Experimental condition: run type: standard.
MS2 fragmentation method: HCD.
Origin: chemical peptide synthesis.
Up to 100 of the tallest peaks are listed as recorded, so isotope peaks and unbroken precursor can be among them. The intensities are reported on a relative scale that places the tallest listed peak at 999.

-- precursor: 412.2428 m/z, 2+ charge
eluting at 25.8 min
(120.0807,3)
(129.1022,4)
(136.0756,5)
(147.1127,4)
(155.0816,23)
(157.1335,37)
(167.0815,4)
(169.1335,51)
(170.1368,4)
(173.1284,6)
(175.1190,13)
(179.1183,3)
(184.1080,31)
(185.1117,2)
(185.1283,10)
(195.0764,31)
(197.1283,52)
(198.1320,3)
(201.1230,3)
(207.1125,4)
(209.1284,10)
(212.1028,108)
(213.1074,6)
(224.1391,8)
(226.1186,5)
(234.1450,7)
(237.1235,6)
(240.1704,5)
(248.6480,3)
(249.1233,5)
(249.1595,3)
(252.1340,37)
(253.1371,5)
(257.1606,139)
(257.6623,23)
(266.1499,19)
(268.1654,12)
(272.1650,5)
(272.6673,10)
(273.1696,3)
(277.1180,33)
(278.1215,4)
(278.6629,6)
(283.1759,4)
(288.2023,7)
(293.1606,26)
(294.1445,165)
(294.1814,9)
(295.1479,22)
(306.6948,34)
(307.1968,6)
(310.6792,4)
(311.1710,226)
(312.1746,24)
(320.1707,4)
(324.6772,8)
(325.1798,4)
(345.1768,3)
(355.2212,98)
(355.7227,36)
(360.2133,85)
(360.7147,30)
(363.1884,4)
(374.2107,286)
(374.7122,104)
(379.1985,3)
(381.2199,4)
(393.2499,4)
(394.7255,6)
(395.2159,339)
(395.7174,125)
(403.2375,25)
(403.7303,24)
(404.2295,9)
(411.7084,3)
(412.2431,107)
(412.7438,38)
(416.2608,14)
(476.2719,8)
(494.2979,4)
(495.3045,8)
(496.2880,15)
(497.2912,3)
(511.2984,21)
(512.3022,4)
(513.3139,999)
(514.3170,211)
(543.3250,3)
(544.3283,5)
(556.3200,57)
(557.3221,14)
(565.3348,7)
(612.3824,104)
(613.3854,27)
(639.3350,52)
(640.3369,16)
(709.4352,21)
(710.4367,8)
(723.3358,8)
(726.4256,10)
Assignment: NPVPQLR 99%
Modified residues: none
Molecular formula: C36H62N12O10
Theoretical neutral mass: 822.4712 Da
Error: -0.2 ppm
Bond coverage: 6 of 6
Matched peaks: 175.12 = y1 +R, 288.20 = y2 +L, 416.26 = y3 +Q, 513.31 = y4 +P, 257.16 = y4²⁺, 612.38 = y5 +V, 306.69 = y5²⁺, 709.44 = y6 +P, 355.22 = y6²⁺, 212.10 = b2 +NP, 311.17 = b3 +V, 495.30 = y4-H2O, 496.29 = y4-NH3, 248.65 = y4-NH3²⁺, 195.08 = b2-NH3, 293.16 = b3-H2O, 294.14 = b3-NH3, 184.11 = a2, 283.18 = a3, 403.24 = parent-H2O²⁺, 403.73 = parent-NH3²⁺, 412.24 = parent²⁺, 169.13 = int. PV-CO, 197.13 = int. PV, 226.12 = int. PQ, 294.18 = int. PVP, 170.14 = int. PV-CO isotope, 185.11 = a2 isotope, 198.13 = int. PV isotope, 213.11 = b2 isotope, 257.66 = y4²⁺ isotope, 295.15 = b3-NH3 isotope, 307.20 = y5²⁺ isotope, 312.17 = b3 isotope, 355.72 = y6²⁺ isotope, 404.23 = parent-NH3²⁺ isotope, 412.74 = parent²⁺ isotope, 497.29 = y4-NH3 isotope, 514.32 = y4 isotope, 613.39 = y5 isotope, 710.44 = y6 isotope